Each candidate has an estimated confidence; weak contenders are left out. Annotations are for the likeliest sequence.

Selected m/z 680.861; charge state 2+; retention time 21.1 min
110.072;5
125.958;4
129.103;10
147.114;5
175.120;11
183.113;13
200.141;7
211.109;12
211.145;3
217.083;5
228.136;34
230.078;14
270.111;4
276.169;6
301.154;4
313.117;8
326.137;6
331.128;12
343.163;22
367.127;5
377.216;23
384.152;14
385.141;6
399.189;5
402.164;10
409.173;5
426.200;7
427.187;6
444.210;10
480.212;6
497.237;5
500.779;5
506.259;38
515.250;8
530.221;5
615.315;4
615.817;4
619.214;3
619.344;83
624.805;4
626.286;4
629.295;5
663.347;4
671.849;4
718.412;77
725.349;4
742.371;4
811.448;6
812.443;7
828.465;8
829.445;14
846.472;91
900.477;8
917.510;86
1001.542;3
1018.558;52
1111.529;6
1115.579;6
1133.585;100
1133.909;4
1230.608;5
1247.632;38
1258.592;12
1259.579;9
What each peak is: y1 +R at 175.12 | y2 +T at 276.17 | y3 +T at 377.22 | y4 +E at 506.26 | y5 +L at 619.34 | y6 +V at 718.41 | y7 +Q at 846.47 | y8 +A at 917.51 | y9 +T at 1018.56 | y10 +D at 1133.59 | y11 +N at 1247.63 | b2 +IN at 228.14 | b3 +D at 343.16 | b4 +T at 444.21 | b5 +A at 515.25 | b7 +QV at 742.37 | y7-H2O at 828.47 | y7-NH3 at 829.45 | y8-NH3 at 900.48 | y9-H2O^2+ at 500.78 | y10-H2O at 1115.58 | y11-NH3 at 1230.61 | y11-H2O^2+ at 615.32 | b2-NH3 at 211.11 | b3-NH3 at 326.14 | b4-H2O at 426.20 | b4-NH3 at 427.19 | b5-H2O at 497.24 | b6-NH3 at 626.29 | b7-NH3 at 725.35 | a2 at 200.14 | precursor-H2O^2+ at 671.85 | internal DT at 217.08 | internal ND at 230.08 | internal TAQ at 301.15 | internal NDT-H2O at 313.12 | internal NDT at 331.13 | internal NDTA at 402.16 | y11-H2O^2+ isotope at 615.82
Call: INDTAQVLETTR [0.99]
Modified residues: none
Elemental formula: C56H97N17O22
Theoretical neutral mass: 1359.6994 Da
Intensity explained: 85%
Bond coverage: 11 of 11
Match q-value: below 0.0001
From protein: Cobalamin biosynthesis protein CobW (C3Y92_08125, A0A4P6HJC7)
Residues: 174-185
Neutral mass: 1359.707 Da
Residues whose order the peaks leave open: none

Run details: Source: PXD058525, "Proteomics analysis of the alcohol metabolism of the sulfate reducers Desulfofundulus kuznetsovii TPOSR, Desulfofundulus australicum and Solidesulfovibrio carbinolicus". Sample conditions: material: cells; genotype: wild type; treatment: electron donor: methanol; dose: 20 mM; medium: sulfate basal medium with cobalt and vitamin B12; time: mid-exponential phase. The enzyme used for digestion was trypsin. Instrument and fragmentation method: Orbitrap Exploris 480, HCD.